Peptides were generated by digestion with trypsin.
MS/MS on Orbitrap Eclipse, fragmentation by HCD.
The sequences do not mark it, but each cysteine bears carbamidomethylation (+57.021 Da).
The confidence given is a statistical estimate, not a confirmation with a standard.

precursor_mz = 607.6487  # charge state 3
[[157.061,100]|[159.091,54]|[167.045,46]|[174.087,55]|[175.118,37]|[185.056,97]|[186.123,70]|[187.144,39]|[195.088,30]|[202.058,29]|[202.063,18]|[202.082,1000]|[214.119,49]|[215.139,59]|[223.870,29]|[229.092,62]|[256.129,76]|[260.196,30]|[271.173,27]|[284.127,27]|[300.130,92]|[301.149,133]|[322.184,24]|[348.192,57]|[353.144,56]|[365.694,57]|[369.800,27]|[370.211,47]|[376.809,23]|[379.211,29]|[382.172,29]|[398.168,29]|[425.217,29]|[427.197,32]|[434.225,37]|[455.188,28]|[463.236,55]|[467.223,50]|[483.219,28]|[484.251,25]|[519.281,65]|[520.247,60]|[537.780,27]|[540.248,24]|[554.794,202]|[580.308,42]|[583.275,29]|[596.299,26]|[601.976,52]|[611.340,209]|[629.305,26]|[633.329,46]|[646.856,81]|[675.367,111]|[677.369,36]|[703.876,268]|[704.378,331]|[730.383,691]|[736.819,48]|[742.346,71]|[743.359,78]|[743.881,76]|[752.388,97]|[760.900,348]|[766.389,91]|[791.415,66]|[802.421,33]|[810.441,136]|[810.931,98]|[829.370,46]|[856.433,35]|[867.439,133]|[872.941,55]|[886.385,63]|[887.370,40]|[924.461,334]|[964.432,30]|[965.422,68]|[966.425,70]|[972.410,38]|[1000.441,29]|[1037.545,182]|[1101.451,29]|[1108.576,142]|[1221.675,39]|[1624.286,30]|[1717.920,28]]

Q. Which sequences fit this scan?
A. SNVNGGAIALGHPLGGSGSR 0.99

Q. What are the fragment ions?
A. y1 +R at 175.118 | y6 at 520.247 | y7 +L at 633.329 | y8 +P at 730.383 | y8++ at 365.694 | y9 +H at 867.439 | y9++ at 434.225 | y10 +G at 924.461 | y11 +L at 1037.545 | y11++ at 519.281 | y12 +A at 1108.576 | y12++ at 554.794 | y13 +I at 1221.675 | y13++ at 611.340 | y14++ +A at 646.856 | y15++ +G at 675.367 | y16++ +G at 703.876 | y17++ +N at 760.900 | y18++ +V at 810.441 | b2 +SN at 202.082 | b3 +V at 301.149 | y9-H2O++ at 425.217 | y17-NH3++ at 752.388 | b2-NH3 at 185.056 | b3-NH3 at 284.127 | b4-NH3 at 398.168 | b5-NH3 at 455.188 | b9-H2O at 766.389 | a2 at 174.087 | parent-NH3+++ at 601.976 | internal-NV-CO at 186.123 | internal-GH at 195.088 | internal-NV at 214.119 | internal-NGG at 229.092 | internal-NGGA at 300.130 | internal-ALGH at 379.211 | y16++ M+1 at 704.378

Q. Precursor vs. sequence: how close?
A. m/z (calc) = 607.6502; error = -2.5 ppm.

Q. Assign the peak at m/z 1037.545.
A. For m/z 1037.545, the assignment is y11: the last 11 residues (LGHPLGGSGSR), charge 1+.

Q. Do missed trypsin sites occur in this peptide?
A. None present.

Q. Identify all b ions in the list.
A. b2 and b3.